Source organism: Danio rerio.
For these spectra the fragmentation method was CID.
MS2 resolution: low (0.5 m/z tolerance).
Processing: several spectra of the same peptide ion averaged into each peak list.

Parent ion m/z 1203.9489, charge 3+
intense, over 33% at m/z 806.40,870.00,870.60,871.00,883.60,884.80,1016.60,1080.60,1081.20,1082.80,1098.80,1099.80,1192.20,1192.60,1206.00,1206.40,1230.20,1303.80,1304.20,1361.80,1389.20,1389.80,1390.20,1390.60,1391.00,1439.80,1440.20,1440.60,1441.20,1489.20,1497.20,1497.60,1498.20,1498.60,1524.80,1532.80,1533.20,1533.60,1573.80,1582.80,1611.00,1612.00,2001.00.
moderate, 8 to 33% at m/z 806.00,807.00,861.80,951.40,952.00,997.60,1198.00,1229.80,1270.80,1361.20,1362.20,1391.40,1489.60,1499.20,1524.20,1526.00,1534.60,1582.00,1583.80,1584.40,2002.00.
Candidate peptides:
1. FTVVVADTGDFNAIEEYKPQDATTNPSLILAAAK | fairly high, 90%
Mods: none | Bonds covered: 15 of 33 | Residues whose order the peaks leave open: F1-V4, G9-F11, N12-I14, P19-D21, P26-K34
Peak assignments: 861.80 [y17-NH3++] | 870.00 [y17++] | 883.60 [y9] | 951.40 [y18++] | 997.60 [y10] | 1080.60 [y20++] | 1098.80 [y11] | 1198.00 [prec-H2O+++] | 1206.00 [b22++] | 1229.80 [y23++] | 1270.80 [y13] | 1389.20 [y26++] | 1440.20 [y27++] | 1497.60 [y28++] | 1524.20 [y29-NH3++ or y29-H2O++] | 1532.80 [y29++] | 1582.00 [y30++] | 1611.00 [y16] | 1612.00 [y16 13C]